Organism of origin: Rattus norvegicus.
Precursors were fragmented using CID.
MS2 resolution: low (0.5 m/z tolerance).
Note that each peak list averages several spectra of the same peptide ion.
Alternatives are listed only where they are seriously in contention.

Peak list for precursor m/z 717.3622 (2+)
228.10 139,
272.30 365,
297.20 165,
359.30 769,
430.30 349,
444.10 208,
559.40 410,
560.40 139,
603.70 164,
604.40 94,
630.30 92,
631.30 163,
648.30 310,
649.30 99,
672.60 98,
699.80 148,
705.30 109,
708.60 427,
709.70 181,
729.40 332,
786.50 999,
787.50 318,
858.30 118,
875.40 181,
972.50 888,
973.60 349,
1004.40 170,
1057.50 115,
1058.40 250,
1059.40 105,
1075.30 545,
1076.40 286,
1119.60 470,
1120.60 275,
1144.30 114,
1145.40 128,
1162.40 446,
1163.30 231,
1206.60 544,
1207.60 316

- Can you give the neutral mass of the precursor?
  Mass (neutral) 1432.710 Da, computed as (m/z − 1.00728) × 2.

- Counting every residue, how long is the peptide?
  Peptide length = 13 residues.

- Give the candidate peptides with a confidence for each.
  NLSFWGGLEASPR
P(correct): 0.99
Competing matches: none found

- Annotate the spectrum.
  b2 = 228.10; y2 = 272.30; b3-H2O = 297.20; y3 = 359.30; y4 = 430.30; b4-H2O = 444.10; y5 = 559.40; y5 13C = 560.40; y11 2+ = 603.70; b5-H2O = 630.30; b5-NH3 = 631.30; b5 = 648.30; b5 13C = 649.30; y6 = 672.60; b6 = 705.30; parent-H2O 2+ = 708.60; y7 = 729.40; y8 = 786.50; y8 13C = 787.50; b8-NH3 = 858.30; b8 = 875.40; y9 = 972.50; y9 13C = 973.60; b9 = 1004.40; b10-H2O = 1057.50; b10-NH3 = 1058.40; b10-NH3 13C = 1059.40; b10 = 1075.30; b10 13C = 1076.40; y10 = 1119.60; y10 13C = 1120.60; b11-NH3 = 1145.40; b11 = 1162.40; b11 13C = 1163.30; y11 = 1206.60; y11 13C = 1207.60

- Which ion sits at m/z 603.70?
  m/z 603.70 is labelled y11 2+, which refers to the last 11 residues (SFWGGLEASPR), charge 2+.

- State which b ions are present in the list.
  b2, b5, b6, b8, b9, b10 and b11.